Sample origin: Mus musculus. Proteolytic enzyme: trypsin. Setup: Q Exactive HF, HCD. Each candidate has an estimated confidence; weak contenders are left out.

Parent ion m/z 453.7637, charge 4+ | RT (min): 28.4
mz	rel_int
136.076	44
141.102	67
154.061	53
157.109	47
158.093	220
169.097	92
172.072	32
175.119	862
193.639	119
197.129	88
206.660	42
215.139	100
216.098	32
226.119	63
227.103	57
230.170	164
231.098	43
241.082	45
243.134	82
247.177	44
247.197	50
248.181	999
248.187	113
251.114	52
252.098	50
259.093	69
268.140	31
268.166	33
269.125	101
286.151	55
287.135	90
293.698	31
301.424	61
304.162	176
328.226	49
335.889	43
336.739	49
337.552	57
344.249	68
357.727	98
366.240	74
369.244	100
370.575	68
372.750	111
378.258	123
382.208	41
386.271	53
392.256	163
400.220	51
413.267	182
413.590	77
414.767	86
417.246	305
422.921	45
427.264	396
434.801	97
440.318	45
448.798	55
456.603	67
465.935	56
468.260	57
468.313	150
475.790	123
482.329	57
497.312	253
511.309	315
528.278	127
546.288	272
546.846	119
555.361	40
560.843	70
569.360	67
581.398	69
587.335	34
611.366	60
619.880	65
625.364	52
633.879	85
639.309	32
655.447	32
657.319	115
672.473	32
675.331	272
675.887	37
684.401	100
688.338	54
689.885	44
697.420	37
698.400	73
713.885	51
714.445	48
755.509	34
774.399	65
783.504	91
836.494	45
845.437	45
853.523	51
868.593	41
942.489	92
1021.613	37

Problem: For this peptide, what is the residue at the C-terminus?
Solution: R (arginine).

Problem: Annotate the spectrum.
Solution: 175.119 (y1), 304.162 (y2), 417.246 (y3), 546.288 (y4), 675.331 (y5), 774.399 (y6), 845.437 (y7), 942.489 (y8), 713.885 (y12 2+), 386.271 (b1), 193.639 (b1 2+), 293.698 (b3 2+), 714.445 (b4), 357.727 (b4 2+), 569.360 (b8 2+), 633.879 (b9 2+), 422.921 (b9 3+), 698.400 (b10 2+), 465.935 (b10 3+), 157.109 (y1-H2O), 158.093 (y1-NH3), 286.151 (y2-H2O), 287.135 (y2-NH3), 400.220 (y3-NH3), 528.278 (y4-H2O), 657.319 (y5-H2O), 482.329 (b2-NH3), 697.420 (b4-NH3), 853.523 (b5-NH3), 427.264 (b5-NH3 2+), 475.790 (b6-NH3 2+), 1021.613 (b7-NH3), 511.309 (b7-NH3 2+), 560.843 (b8-NH3 2+), 625.364 (b9-NH3 2+), 689.885 (b10-NH3 2+), 141.102 (internal-PA-CO), 169.097 (internal-PA), 215.139 (internal-EL-CO), 216.098 (internal-SQ), 231.098 (internal-EE-CO), 241.082 (internal-EE-H2O), 243.134 (internal-EL), 259.093 (internal-EE), 268.166 (internal-PAV), 230.170 (cleaved tag)

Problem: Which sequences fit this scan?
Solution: (+229.16)-RLSQRPAVEELER
Assignment confidence: almost certain, 99%